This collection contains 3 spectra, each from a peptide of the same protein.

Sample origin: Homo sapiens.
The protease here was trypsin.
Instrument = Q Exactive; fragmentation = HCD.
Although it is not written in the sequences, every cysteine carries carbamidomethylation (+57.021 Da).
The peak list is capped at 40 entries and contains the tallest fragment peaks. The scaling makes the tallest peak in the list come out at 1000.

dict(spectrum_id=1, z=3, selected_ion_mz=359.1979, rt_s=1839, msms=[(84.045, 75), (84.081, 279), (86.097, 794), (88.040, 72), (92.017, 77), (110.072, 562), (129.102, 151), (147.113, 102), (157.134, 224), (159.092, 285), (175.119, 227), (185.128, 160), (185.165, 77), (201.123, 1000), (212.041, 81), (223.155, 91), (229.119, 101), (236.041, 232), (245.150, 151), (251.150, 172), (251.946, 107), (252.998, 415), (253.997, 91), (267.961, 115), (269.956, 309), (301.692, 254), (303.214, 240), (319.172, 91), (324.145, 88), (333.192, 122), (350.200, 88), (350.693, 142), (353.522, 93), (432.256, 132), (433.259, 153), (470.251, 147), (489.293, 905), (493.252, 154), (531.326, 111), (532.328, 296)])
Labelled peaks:
84.045,immonium Q-17
84.081,immonium K-17
86.097,immonium L/I
110.072,immonium H
129.102,y1-18
147.113,y1
159.092,immonium W
223.155,a2
251.150,b2
333.192,y2
353.522,precursor-17^3
470.251,y3
493.252,b4
Match: HLQNLHWK
Certainty: 99%

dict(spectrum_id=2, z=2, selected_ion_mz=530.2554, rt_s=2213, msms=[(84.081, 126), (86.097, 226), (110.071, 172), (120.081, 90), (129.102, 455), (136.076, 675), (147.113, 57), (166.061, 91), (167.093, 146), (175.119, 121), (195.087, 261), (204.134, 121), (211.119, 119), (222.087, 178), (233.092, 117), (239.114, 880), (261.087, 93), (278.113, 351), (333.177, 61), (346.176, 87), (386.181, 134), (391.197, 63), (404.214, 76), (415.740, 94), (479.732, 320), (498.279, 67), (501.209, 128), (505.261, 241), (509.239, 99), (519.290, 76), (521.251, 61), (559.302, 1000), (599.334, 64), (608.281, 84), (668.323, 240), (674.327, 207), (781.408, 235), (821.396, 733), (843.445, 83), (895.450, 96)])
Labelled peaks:
110.071,immonium H
120.081,immonium F
175.119,y1
211.119,a2
239.114,b2
386.181,b3
479.732,y8^2
501.209,b4
521.251,precursor-18^2
559.302,y5
674.327,y6
821.396,y7
Match: THFDPMGVR
Certainty: 99%

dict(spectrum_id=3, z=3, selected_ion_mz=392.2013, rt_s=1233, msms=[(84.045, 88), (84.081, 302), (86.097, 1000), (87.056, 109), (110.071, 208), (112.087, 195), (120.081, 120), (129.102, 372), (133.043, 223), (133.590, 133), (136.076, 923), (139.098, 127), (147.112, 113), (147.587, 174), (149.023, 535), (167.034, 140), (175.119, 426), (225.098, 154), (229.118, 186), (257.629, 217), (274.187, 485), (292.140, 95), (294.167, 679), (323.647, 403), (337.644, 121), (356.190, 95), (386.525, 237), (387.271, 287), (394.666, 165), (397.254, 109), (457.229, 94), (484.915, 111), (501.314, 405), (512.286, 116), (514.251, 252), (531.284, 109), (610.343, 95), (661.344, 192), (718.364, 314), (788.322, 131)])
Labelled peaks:
86.097,immonium L/I
87.056,immonium N
110.071,immonium H
112.087,immonium R-17
133.043,immonium C(cam)
136.076,immonium Y
147.587,b2^2
175.119,y1
229.118,b3^2
257.629,b4^2
274.187,y2
294.167,b2
337.644,b5^2
386.525,precursor-17^3
387.271,y3
394.666,b6^2
457.229,b3
501.314,y4
514.251,b4
661.344,y5
718.364,y6
788.322,b6
Match: RHYGCNIVR
Certainty: 99%

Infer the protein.
tRNA (guanine(27)-N(2))-dimethyltransferase (TRMT1L, Q7Z2T5).

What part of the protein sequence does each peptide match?
HLQNLHWK (140-147), RHYGCNIVR (415-423), THFDPMGVR (668-676).

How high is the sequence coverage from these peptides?
26 of 733 residues (4%).